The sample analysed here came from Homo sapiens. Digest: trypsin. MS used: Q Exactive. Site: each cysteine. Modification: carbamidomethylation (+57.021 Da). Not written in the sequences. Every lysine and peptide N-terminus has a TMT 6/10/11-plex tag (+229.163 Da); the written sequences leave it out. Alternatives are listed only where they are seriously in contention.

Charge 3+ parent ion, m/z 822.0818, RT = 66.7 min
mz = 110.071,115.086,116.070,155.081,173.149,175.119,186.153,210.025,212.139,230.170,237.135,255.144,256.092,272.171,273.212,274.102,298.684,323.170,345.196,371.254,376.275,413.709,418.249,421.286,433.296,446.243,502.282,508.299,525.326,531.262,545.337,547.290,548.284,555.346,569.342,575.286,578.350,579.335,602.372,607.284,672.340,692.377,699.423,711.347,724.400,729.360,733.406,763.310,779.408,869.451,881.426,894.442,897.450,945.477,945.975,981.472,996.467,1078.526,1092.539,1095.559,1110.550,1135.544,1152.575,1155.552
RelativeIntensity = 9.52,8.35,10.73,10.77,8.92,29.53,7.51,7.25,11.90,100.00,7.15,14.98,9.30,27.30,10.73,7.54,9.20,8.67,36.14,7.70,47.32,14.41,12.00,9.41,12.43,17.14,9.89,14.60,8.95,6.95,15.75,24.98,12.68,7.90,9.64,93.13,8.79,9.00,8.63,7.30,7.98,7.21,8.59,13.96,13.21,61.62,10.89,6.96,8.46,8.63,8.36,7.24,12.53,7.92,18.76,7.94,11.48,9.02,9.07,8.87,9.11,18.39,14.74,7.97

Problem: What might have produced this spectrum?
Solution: DTEPGPASGGTLGPSGEEAPRPR (0.99)

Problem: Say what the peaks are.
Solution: {"155.081": "internal PG", "175.119": "y1", "230.170": "tag ion", "255.144": "y2-NH3", "256.092": "internal SGE-H2O", "272.171": "y2", "274.102": "internal SGE", "298.684": "y5^2+", "323.170": "internal PGPA", "345.196": "b1", "418.249": "a2", "446.243": "b2", "508.299": "y4-NH3", "525.326": "y4", "547.290": "a3", "548.284": "y10^2+", "575.286": "b3", "579.335": "y5-NH3", "672.340": "b4", "711.347": "b5-H2O", "729.360": "b5", "869.451": "a7", "894.442": "y8-NH3", "897.450": "b7", "945.477": "y20^2+", "981.472": "y9-NH3", "1078.526": "y10-NH3", "1095.559": "y10", "1135.544": "y11-NH3", "1152.575": "y11"}

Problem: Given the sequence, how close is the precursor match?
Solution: Compared with the calculated m/z (822.0804), the error amounts to +1.7 ppm.